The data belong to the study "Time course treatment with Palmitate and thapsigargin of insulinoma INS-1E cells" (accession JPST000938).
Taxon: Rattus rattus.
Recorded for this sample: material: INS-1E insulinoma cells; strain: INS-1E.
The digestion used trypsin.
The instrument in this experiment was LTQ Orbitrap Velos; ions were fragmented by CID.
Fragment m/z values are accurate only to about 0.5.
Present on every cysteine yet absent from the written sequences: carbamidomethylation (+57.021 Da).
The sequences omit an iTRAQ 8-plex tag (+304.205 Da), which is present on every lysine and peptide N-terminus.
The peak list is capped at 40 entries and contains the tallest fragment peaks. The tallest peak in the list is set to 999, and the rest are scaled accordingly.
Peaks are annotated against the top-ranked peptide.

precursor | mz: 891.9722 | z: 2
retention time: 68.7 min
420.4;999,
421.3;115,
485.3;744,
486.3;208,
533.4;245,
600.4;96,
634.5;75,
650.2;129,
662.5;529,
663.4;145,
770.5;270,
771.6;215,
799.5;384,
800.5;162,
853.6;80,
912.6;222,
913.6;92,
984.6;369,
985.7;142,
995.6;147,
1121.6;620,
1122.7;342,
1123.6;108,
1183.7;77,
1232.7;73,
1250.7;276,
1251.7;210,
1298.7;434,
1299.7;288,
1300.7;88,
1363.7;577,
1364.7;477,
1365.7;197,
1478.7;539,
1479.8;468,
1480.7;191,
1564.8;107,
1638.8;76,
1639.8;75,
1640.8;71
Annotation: 420.4 is b1, 485.3 is y3, 1121.6 is y9, 1363.7 is y11, 662.5 is b3, 1364.7 is y11 M+1, 1298.7 is b9, 799.5 is b4, 984.6 is y8, 1122.7 is y9 M+1, 1299.7 is b9 M+1, 1250.7 is y10, 770.5 is y6, 533.4 is b2, 912.6 is b5, 1251.7 is y10 M+1, 486.3 is y3 M+1, 800.5 is b4 M+1, 995.6 is b6-H2O, 663.4 is b3 M+1, 985.7 is y8 M+1, 650.2 is b9 2+, 421.3 is b1 M+1, 600.4 is y4, 913.6 is b5 M+1, 853.6 is y7-H2O, 1183.7 is b8, 634.5 is a3, 1232.7 is y10-H2O
ID: DIEHLTGLDFYR, secure, 99%
PTMs: only the fixed ones; Precursor error: +2.4 ppm; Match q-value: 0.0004; Source protein: Autotaxin (Enpp2, Q64610); Position in protein: 853-864; Observed mass: 1781.930 Da